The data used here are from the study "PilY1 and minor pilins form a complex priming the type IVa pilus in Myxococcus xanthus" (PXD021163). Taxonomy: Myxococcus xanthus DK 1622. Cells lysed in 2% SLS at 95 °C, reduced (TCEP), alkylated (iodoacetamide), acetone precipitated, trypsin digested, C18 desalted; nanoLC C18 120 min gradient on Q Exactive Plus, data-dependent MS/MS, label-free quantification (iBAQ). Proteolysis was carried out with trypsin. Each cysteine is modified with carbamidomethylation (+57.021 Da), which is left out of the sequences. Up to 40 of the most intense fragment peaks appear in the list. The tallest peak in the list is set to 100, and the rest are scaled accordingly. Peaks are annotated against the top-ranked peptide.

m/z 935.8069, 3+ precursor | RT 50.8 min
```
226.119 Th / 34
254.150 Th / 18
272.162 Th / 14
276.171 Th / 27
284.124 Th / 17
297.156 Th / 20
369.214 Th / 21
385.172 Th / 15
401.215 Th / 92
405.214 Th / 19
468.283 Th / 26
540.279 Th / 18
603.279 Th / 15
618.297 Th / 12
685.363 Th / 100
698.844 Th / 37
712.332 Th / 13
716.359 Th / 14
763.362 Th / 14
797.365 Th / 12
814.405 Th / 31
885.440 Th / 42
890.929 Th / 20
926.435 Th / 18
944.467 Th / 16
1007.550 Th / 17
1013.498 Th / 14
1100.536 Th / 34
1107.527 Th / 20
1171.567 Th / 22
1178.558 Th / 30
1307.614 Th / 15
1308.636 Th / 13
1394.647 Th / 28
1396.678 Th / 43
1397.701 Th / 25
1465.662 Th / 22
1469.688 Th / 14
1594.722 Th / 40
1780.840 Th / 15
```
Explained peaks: 685.36 y7; 814.41 y8 +E; 885.44 y9 +A; 1013.50 y10 +Q; 1100.54 y11 +S; 1171.57 y12 +A; 1396.68 y14 +PQ; 698.84 y14++; 1780.84 y18; 890.93 y18++; 272.16 b3 +GTI; 254.15 b3-H2O; 540.28 b6-H2O; 1007.55 b11-H2O; 226.12 int QP; 284.12 int PDA; 297.16 int PQA; 369.21 int PVTA; 385.17 int PDAT; 468.28 int PVTAV
Proposed peptide: GTIASQPVTAVPDATPQASQAEPGGEAVR (prob. 0.90)
PTMs: none; Molecular formula: C118H193N35O44; Calculated monoisotopic mass: 2804.3941 Da; Cleavages seen: 9 of 28; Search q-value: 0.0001; From protein: Polyketide synthase type I (MXAN_3621, Q1D6B5); Taxon: Myxococcus xanthus; Order taken from the database: G1-I3, A4-V11, P12-T15, P16-Q17, P23-R29
Apparently also in the isolation window: FKEASEAYEVLSDPER (2+, m/z 935.45): 276.17 b2; 401.22 y3; 405.21 b3; 716.36 y6; 763.36 b7; 944.47 y8; 1107.53 y9; 1307.61 y11; 1394.65 y12; 1469.69 b13; 1594.72 y14